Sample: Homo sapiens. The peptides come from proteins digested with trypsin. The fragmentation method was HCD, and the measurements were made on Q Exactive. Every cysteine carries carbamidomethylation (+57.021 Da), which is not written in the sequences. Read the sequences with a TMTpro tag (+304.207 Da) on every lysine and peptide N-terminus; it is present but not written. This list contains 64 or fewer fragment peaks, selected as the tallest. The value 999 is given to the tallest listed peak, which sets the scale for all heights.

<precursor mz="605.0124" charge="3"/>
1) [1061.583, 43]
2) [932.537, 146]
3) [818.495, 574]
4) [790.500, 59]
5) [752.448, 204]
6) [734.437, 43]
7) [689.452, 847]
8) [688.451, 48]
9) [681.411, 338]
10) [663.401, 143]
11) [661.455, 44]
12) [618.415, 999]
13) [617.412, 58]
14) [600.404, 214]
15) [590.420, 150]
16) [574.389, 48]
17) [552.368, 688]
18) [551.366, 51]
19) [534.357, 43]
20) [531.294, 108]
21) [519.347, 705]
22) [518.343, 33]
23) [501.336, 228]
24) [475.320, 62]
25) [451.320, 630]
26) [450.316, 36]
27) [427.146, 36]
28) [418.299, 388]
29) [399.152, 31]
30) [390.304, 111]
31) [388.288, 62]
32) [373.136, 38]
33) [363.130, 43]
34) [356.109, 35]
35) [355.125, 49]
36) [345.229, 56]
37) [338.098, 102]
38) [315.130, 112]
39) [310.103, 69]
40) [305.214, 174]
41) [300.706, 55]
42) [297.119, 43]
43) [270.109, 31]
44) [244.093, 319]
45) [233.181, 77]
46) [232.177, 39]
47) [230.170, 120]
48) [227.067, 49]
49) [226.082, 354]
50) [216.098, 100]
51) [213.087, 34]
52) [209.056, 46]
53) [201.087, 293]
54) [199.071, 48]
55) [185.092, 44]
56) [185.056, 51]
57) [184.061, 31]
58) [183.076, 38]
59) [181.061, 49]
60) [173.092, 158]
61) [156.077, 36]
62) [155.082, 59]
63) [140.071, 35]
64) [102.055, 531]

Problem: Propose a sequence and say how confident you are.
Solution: LTVAENEAETK (confidence 0.99)

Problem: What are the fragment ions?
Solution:
102.06,Imm-E
173.09,int(AE-CO)
183.08,int(AE-H2O)
201.09,int(AE)
216.10,int(EN-CO)
226.08,int(EN-H2O)
244.09,int(EN)
297.12,int(AEN-H2O)
305.21,tag ion
315.13,int(AEN)
355.13,int(ENE-H2O)
373.14,int(ENE)
390.30,a1
418.30,b1
451.32,y1
501.34,b2-H2O
519.35,b2
534.36,y2-H2O
552.37,y2
590.42,a3
600.40,b3-H2O
618.42,b3
661.46,a4
663.40,y3-H2O
681.41,y3
689.45,b4
734.44,y4-H2O
752.45,y4
790.50,a5
818.50,b5
932.54,b6
1061.58,b7

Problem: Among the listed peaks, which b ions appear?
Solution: b1, b2, b3, b4, b5, b6 and b7.